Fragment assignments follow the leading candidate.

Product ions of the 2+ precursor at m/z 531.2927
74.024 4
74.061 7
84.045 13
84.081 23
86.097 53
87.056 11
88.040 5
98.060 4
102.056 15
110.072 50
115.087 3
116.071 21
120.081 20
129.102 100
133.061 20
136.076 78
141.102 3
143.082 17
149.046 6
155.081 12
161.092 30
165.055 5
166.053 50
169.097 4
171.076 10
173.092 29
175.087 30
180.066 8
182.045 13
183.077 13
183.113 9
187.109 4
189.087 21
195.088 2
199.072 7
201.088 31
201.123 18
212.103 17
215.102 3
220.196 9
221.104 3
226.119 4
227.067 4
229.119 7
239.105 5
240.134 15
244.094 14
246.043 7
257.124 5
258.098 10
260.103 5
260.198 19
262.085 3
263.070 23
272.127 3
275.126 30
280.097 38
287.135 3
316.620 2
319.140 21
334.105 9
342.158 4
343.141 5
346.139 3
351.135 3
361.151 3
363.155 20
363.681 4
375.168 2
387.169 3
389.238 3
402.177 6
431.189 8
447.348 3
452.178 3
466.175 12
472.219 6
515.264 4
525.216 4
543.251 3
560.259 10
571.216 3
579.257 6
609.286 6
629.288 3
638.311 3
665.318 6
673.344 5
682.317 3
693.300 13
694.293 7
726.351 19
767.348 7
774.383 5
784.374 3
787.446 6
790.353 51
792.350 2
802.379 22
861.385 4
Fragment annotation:
- y(2), 260.198
- y(3), 389.238
- y(7), 787.446
- b(2), 275.126
- b(5), 560.259
- b(6), 673.344
- b(7), 802.379
- b(7)-H2O, 784.374
- imm. E-H2O, 84.045
- imm. K-NH3, 84.081
- imm. L/I, 86.097
- imm. D, 88.040
- imm. E, 102.056
- imm. H, 110.072
Candidates, best first: {"HHGIDLEKI": "favoured"}

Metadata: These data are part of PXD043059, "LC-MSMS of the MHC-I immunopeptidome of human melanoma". The sample material stems from Homo sapiens. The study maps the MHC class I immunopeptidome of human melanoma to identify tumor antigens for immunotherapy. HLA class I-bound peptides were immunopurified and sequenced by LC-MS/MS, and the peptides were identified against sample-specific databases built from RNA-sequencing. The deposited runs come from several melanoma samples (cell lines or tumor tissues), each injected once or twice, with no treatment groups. Sample details: extract: MHC class I immunoprecipitated peptides. No protease digestion was performed before the peptides were measured. Data acquired on orbitrap.